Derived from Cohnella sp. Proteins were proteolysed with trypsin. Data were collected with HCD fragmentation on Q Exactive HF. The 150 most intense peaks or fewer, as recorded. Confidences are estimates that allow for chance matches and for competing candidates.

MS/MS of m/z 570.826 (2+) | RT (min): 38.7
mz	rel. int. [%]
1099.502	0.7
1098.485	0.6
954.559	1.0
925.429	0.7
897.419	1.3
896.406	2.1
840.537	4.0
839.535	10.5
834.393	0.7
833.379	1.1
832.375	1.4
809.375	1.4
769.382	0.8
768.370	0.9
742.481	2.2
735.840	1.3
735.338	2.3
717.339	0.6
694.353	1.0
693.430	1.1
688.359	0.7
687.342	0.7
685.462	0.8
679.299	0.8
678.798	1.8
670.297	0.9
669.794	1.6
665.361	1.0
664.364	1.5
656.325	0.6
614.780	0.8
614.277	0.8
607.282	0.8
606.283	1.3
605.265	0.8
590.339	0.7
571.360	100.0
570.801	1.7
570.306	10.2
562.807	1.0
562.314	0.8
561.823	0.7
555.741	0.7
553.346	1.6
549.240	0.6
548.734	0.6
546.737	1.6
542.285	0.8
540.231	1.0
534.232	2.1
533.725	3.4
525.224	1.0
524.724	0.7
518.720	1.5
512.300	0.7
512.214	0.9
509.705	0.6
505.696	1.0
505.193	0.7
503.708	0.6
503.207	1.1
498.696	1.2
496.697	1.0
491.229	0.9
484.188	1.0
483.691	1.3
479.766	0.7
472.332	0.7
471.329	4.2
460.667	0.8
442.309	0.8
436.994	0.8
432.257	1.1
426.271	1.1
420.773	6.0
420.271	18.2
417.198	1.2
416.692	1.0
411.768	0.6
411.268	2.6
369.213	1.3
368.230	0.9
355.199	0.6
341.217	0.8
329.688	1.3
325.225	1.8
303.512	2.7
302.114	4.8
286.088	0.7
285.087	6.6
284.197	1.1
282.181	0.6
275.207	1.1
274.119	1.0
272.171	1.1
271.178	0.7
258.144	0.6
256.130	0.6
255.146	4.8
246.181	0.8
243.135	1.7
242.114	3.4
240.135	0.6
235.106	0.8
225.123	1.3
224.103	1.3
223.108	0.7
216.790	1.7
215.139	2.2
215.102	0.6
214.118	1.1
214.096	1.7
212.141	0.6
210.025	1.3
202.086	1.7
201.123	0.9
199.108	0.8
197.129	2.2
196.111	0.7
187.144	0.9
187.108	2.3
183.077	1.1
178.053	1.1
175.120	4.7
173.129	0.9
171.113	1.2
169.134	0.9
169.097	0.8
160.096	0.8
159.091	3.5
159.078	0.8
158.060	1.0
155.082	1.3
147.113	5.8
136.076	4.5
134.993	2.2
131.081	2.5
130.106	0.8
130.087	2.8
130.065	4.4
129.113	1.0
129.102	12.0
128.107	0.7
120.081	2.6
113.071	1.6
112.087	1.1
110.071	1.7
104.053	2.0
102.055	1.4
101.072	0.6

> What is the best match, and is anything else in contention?
WDPGTIPVKK, probability 99%

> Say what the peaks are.
129.102 y1-H2O, 130.087 y1-NH3, 147.113 y1, 159.091 imm(W), 160.096 imm(W) isotope, 256.130 internal PGT, 274.119 a2, 275.207 y2, 284.197 y5-NH3^2+, 302.114 b2, 325.225 internal PVK, 369.213 internal PGTI, 411.268 y8-H2O^2+, 411.768 y8-H2O^2+ isotope, 420.271 y8^2+, 420.773 y8^2+ isotope, 471.329 y4, 472.332 y4 isotope, 561.823 p-H2O^2+, 562.314 p-NH3^2+, 685.462 y6, 742.481 y7, 839.535 y8, 840.537 y8 isotope, 954.559 y9

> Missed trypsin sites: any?
After K9; 1 in total.

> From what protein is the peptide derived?
Cupredoxin domain-containing protein (KB449_21580, A0ABT6TL42, Cohnella hashimotonis), residues 70 to 79.

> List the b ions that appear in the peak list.
b2.

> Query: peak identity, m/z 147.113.
The peak at m/z 147.113 is assigned to y1, which represents the last residue (K), charge 1+.